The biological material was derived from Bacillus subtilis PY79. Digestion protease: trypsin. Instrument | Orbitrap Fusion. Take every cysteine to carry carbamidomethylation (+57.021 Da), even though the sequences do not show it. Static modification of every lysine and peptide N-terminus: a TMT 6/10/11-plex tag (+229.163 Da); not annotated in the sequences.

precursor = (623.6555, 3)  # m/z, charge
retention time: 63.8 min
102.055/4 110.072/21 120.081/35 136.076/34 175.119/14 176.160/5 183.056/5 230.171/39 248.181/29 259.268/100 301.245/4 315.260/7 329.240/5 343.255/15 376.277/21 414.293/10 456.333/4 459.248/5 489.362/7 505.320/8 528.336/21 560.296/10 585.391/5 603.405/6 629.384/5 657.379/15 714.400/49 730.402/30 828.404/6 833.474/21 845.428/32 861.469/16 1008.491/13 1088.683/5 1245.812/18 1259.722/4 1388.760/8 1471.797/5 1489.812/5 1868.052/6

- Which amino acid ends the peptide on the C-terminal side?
  Arginine, written R.

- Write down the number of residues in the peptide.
  It has 14 residues.

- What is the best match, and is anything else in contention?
  LANEGFYDGLTFHR
ID confidence: firm, 99%

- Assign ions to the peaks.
  y1: 175.119
y3: 459.248
y4: 560.296
y6: 730.402
y7: 845.428
y8: 1008.491
b1: 343.255
b2: 414.293
b3: 528.336
b4: 657.379
b5: 714.400
b6: 861.469
y7-NH3: 828.404
a1: 315.260
a4: 629.384
a6: 833.474
E immonium: 102.055
H immonium: 110.072
F immonium: 120.081
Y immonium: 136.076
cleaved tag: 230.171
Probable co-eluting peptide: DKPQFQGETFIHNLK, charge 4, m/z 623.11; its peaks: y1 376.277, y2 489.362, y3 603.405, b7 1259.722, b8 1388.760, b9 1489.812